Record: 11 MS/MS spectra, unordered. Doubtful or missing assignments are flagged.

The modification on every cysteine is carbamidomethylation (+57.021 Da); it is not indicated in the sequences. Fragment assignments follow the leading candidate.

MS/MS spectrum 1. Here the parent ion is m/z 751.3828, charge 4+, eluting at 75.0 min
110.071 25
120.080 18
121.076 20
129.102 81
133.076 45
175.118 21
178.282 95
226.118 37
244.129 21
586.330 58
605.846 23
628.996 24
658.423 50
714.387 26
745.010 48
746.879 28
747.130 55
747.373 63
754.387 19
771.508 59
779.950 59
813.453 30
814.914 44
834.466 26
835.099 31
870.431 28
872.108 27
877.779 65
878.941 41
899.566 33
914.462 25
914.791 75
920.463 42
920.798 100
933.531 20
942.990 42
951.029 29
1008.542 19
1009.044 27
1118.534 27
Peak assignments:
mz,ion
110.071,imm H
120.080,imm F
175.118,y1+
226.118,b2-H2O+
244.129,b2+
605.846,y11++
628.996,y17+++
658.423,y6+
746.879,parent-H2O++++
747.130,parent-NH3++++
771.508,y7+
814.914,y15++
870.431,y16-NH3++
877.779,y23+++
878.941,y16++
899.566,y8+
920.463,y24+++
920.798,y24+++ iso1
942.990,y17++
1118.534,b9+
Best match: DKQELEDFIKQSSEDSSHQISALVLR, probability 0.90

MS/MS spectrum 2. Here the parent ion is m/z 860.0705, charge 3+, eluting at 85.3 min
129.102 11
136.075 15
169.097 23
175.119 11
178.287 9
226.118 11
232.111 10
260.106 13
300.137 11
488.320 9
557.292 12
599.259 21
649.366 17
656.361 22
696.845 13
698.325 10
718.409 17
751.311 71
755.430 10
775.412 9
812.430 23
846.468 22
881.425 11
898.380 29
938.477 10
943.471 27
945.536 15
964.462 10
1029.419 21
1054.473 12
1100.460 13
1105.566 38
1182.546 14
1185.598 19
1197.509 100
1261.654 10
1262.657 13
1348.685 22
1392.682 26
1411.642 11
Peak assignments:
mz,ion
129.102,y1-H2O+
300.137,int. PAM
599.259,y10++
698.325,b6+
751.311,y6+
898.380,y7+
1029.419,y8+
1054.473,b9+
1100.460,y9+
1197.509,y10+
1411.642,y12+
Best match: TANPQWNQNITLPAMFPSMCEK, probability 0.90

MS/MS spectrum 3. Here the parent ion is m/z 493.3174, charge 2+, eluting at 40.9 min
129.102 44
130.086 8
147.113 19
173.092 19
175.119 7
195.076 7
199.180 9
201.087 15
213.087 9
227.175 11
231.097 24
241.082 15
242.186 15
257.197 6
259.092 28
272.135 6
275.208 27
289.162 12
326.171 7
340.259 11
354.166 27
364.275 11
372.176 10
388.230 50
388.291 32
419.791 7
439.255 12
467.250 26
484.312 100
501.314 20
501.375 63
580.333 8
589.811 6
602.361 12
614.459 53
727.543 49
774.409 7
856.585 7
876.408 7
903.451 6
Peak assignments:
mz,ion
129.102,y1-H2O+
130.086,y1-NH3+
147.113,y1+
199.180,int. LL-CO
227.175,int. LL
231.097,a2+
241.082,b2-H2O+
242.186,int. LK
257.197,y2-H2O+
259.092,b2+
275.208,y2+
340.259,int. LLL
354.166,b3-H2O+
364.275,y6++
372.176,b3+
388.291,y3+
419.791,y7-H2O++
467.250,b4-H2O+
484.312,parent-H2O++
501.375,y4+
580.333,b5-H2O+
614.459,y5+
727.543,y6+
856.585,y7+
Best match: EELLLLKK, probability 0.99

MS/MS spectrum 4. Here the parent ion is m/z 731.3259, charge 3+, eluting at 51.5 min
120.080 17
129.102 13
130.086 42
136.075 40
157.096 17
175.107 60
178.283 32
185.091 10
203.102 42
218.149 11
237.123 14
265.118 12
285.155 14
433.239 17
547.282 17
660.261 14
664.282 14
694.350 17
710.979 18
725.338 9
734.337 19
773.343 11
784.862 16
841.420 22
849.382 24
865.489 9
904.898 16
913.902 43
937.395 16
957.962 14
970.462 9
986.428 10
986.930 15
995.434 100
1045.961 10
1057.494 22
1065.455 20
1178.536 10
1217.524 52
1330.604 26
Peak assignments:
mz,ion
120.080,imm F
129.102,y1-H2O+
130.086,y1-NH3+
136.075,imm Y
175.107,a2+
185.091,b2-H2O+
203.102,b2+
218.149,y2+
237.123,int. TY-CO
265.118,int. TY
433.239,y4+
547.282,y5+
694.350,y6+
725.338,y12-H2O++
734.337,y12++
784.862,y13++
841.420,y7+
849.382,y14++
904.898,y15-H2O++
913.902,y15++
970.462,y8+
986.428,y16-H2O++
986.930,y16-NH3++
995.434,y16++
1045.961,y17++
1057.494,y9+
1217.524,y10+
1330.604,y11+
Best match: TTYEETHICSEFFNSQAK, probability 0.99

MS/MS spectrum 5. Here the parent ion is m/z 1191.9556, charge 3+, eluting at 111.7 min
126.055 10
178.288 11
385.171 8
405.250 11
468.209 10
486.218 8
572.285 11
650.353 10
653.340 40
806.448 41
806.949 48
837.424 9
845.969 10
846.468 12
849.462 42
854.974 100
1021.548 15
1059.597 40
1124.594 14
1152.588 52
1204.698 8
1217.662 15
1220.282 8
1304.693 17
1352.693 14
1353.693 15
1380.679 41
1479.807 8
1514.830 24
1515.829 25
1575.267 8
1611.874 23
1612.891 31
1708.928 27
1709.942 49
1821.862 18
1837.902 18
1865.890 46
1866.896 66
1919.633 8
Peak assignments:
mz,ion
385.171,int. PTEG
405.250,int. PPPL
486.218,int. PTEGT
572.285,b4+
653.340,y5+
806.448,y15++
806.949,y15++ iso1
837.424,b7+
845.969,y16-H2O++
846.468,y16-NH3++
849.462,y7+
854.974,y16++
1021.548,b9+
1059.597,y9+
1124.594,a10+
1152.588,b10+
1217.662,y11+
1304.693,y12+
1352.693,a12+
1353.693,a12+ iso1
1380.679,b12+
1514.830,y14+
1515.829,y14+ iso1
1611.874,y15+
1612.891,y15+ iso1
1708.928,y16+
1709.942,y16+ iso1
1837.902,a17+
1865.890,b17+
1866.896,b17+ iso1
Best match: [+42.0106]-MLERPPALAMPMPTEGTPPPLSGTPIPVPAYFR, probability 0.90

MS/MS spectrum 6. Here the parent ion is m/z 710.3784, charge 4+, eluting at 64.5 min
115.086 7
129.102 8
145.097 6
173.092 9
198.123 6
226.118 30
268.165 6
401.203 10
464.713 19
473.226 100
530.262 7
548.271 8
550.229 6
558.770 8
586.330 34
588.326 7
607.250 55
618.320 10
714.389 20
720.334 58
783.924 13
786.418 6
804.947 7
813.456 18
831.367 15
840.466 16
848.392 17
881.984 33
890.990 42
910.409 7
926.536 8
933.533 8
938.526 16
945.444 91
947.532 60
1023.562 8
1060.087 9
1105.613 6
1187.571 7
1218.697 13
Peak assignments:
mz,ion
129.102,y1-H2O+
145.097,a2+
173.092,b2+
198.123,int. PQ-CO
226.118,int. PQ
268.165,b3-H2O+
401.203,b4+
464.713,y8-NH3++
473.226,y8++
530.262,b5-H2O+
548.271,b5+
550.229,y4+
607.250,y5+
720.334,y6+
783.924,b14++
831.367,y7-NH3+
840.466,b15++
848.392,y7+
881.984,b16-H2O++
890.990,b16++
938.526,b17-H2O++
945.444,y8+
947.532,b17++
1023.562,b9+
1060.087,b19++
Best match: ATLDFKPLHKPNGFITLPQLGNCEK, probability 0.99

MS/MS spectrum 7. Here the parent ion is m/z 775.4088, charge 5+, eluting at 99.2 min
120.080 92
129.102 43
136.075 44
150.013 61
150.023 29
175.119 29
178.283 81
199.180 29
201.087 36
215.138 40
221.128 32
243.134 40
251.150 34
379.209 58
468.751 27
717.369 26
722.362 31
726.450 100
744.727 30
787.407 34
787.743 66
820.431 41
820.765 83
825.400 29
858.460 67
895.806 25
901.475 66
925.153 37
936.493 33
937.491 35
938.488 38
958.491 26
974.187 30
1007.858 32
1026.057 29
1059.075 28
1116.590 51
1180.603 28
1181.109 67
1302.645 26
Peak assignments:
mz,ion
120.080,imm F
136.075,imm Y
175.119,y1+
251.150,b2+
379.209,b3+
468.751,b8-H2O++
722.362,b6-H2O+
726.450,y6+
787.407,y19+++
787.743,y19+++ iso1
820.431,y20+++
820.765,y20+++ iso1
936.493,b8-H2O+
937.491,b8-H2O+ iso1
938.488,b8-H2O+ iso2
1180.603,y19++
1181.109,y19++ iso1
Best match: IHQPYTLTFAELVEDYEHYIKEGLEKPVEIIR, probability 0.60

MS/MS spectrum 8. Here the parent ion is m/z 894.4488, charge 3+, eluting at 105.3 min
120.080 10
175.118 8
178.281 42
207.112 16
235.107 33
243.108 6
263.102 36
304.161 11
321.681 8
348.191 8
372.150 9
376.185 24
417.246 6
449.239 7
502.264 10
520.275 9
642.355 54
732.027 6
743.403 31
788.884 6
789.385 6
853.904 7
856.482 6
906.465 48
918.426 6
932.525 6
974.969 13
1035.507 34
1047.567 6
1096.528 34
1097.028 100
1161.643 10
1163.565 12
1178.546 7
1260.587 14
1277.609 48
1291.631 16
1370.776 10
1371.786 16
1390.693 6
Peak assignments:
mz,ion
120.080,imm F
175.118,y1+
207.112,a2+
235.107,b2+
243.108,int. NQ
304.161,y2+
321.681,y5++
348.191,b3+
372.150,int. NQE
417.246,y3+
449.239,b4+
502.264,b5-H2O+
520.275,b5+
642.355,y5+
743.403,y6+
906.465,y7+
1035.507,y8+
1163.565,y9+
1178.546,b11+
1260.587,y10-NH3+
1277.609,y10+
1291.631,b12+
1390.693,y11+
Best match: SFLTALCDVGNLINQEYTPQIER, probability 0.99

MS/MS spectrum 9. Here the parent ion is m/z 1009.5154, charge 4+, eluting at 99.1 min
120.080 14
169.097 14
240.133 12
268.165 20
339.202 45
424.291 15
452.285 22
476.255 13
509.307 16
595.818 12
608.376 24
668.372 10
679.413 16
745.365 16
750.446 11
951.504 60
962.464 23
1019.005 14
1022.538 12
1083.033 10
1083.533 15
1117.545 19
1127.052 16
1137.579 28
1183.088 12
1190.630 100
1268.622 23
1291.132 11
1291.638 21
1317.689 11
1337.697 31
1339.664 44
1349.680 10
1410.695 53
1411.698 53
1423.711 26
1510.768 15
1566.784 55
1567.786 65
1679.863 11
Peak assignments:
mz,ion
120.080,imm F
169.097,int. PA
240.133,int. PAA
476.255,y8++
595.818,y11++
668.372,y6+
951.504,y8+
962.464,b17++
1019.005,b18++
1022.538,y9+
1083.033,b19++
1083.533,b19++ iso1
1117.545,b20-H2O++
1183.088,b21++
1190.630,y11+
1291.132,b23-H2O++
1291.638,b23-NH3++
1337.697,y12+
1349.680,b24++
1567.786,y29-NH3++
Best match: VFEKHDQDRDGALSPVELQSLFSVFPAAPWGPELPR, probability 0.90

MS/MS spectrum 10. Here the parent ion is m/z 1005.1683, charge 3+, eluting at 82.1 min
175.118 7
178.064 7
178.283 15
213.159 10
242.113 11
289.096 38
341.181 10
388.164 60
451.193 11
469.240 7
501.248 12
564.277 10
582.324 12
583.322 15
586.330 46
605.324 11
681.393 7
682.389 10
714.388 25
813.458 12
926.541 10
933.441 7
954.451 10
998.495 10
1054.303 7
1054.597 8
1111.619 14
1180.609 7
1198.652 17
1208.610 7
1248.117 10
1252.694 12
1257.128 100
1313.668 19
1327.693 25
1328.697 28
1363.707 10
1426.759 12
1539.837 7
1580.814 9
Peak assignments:
mz,ion
213.159,int. VL
242.113,int. PGS
289.096,b2+
388.164,b3+
501.248,b4+
605.324,y6+
954.451,y9+
1180.609,y11+
1208.610,y24++
1248.117,y25-H2O++
1257.128,y25++
1313.668,y26++
1580.814,y15+
Best match: CQVLPGSEASGPHLTGLELLSFDSGNLSK, probability 0.90

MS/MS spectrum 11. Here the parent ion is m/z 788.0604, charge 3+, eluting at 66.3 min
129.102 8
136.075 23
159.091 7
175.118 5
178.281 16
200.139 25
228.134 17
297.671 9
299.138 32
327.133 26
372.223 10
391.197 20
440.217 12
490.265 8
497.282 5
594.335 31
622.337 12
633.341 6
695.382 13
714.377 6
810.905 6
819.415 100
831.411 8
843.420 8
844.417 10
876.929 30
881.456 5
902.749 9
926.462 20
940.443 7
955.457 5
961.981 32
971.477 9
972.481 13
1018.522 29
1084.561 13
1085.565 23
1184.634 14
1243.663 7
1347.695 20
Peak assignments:
mz,ion
136.075,imm Y
175.118,y1+
299.138,a2+
327.133,b2+
440.217,b3+
633.341,y5+
810.905,y15-NH3++
819.415,y15++
876.929,y16++
926.462,y17++
961.981,y18++
1018.522,y19++
Best match: YYLAVDPVSGSLYVSDTNSRR, probability 0.90

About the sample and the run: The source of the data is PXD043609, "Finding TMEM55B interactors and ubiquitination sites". Sampled organism(s): Homo sapiens. Adenovirus-expressed TMEM55B-WT-GFP or P66A-GFP in U2OS cells, ±300 µM NaAsO2 for 2 h; GFP-Trap immunoprecipitation, SDS-PAGE gel bands, TCEP/chloroacetamide, chymotrypsin digestion; nanoLC (Ultimate 3000) on Orbitrap Fusion Lumos; Mascot/Proteome Discoverer label-free AUC. Conditions of this sample: strain: U2OS; material: cells; genotype: overexpression of TMEM55B-GFP; extract: GFP immunoprecipitation, gel bands. Instrument = Orbitrap Fusion Lumos; fragmentation = HCD.